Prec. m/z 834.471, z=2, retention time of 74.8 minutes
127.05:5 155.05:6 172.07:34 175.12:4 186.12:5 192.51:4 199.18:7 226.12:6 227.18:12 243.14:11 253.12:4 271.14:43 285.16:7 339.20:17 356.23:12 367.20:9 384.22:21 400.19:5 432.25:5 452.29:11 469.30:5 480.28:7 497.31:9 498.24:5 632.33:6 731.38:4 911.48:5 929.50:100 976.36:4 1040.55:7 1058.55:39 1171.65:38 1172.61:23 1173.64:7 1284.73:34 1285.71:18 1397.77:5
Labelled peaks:
175.12 → y1 +R
432.25 → y4 +AVS
632.33 → y6 +AE
929.50 → y9 +PTV
1058.55 → y10 +E
1171.65 → y11 +L
1284.73 → y12 +L
1397.77 → y13 +I
172.07 → b2 +GN
271.14 → b3 +V
384.22 → b4 +I
497.31 → b5 +L
911.48 → y9-H2O
1040.55 → y10-H2O
155.05 → b2-NH3
367.20 → b4-NH3
480.28 → b5-NH3
243.14 → a3
356.23 → a4
199.18 → internal IL-CO
227.18 → internal IL
469.30 → internal ILLE
Peptide: GNVILLEPTVAEAVSR
How sure: almost certain
Modifications: none
Elemental formula: C73H126N20O24
Backbone bonds with an ion: 9 of 15
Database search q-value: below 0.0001
Protein's organism: Streptococcus pneumoniae

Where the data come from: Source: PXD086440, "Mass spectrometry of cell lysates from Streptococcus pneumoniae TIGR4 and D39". Species in the dataset: Streptococcus pneumoniae TIGR4 and Streptococcus pneumoniae D39. Cell lysates of Streptococcus pneumoniae strains TIGR4, a TIGR4 prp deletion mutant and D39 were fractionated by size-exclusion chromatography to identify an unknown protease. Protein bands from SDS-PAGE of the collected fractions were excised and identified by LC-MS/MS. Experimental condition: strain: D39; genotype: wild type; material: cell lysate; extract: size-exclusion fractions 4-5, >10 kDa, SDS-PAGE band. Proteins were cut into peptides with trypsin. Mass spectrometer: Q Exactive HF.